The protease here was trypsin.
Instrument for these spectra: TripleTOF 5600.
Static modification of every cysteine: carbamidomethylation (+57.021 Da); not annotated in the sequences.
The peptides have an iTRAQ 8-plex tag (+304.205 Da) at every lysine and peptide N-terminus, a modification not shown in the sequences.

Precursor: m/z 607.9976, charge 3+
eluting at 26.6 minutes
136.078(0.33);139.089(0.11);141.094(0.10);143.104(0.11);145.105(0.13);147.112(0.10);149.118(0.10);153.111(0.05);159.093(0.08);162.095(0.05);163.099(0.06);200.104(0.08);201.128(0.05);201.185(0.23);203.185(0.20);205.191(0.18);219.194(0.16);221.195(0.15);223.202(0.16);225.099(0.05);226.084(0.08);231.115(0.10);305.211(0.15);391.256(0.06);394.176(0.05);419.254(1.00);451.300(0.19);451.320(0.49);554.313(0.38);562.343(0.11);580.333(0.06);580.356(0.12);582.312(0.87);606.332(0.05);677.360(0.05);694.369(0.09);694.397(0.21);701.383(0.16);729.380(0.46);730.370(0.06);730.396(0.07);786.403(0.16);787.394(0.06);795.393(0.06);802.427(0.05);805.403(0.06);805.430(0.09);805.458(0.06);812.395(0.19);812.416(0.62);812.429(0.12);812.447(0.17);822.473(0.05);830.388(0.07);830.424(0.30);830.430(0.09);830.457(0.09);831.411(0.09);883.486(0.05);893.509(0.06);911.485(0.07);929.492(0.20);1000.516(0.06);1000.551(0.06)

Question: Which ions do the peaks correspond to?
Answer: 451.320 y1 +K, 580.356 y2 +E, 694.397 y3 +N, 822.473 y4 +Q, 893.509 y5 +A, 419.254 b1 +N, 582.312 b2 +Y, 729.380 b3 +F, 830.430 b4 +T, 929.492 b5 +V, 1000.551 b6 +A, 562.343 y2-H2O, 677.360 y3-NH3, 805.430 y4-NH3, 812.429 b4-H2O, 911.485 b5-H2O, 391.256 a1, 554.313 a2, 701.383 a3, 200.104 AQ internal, 136.078 imm. Y, 305.211 tag ion

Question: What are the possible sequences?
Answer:
- NYFTVAQNEK	99%

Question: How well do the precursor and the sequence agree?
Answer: The calculated m/z comes out at 608.0034, for an error of -9.5 ppm.

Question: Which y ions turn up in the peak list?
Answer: y1, y2, y3, y4 and y5.

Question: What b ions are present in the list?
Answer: b1, b2, b3, b4, b5 and b6.

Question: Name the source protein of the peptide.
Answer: Sulfotransferase (SULT1B1, M3W895), residues 267 to 276.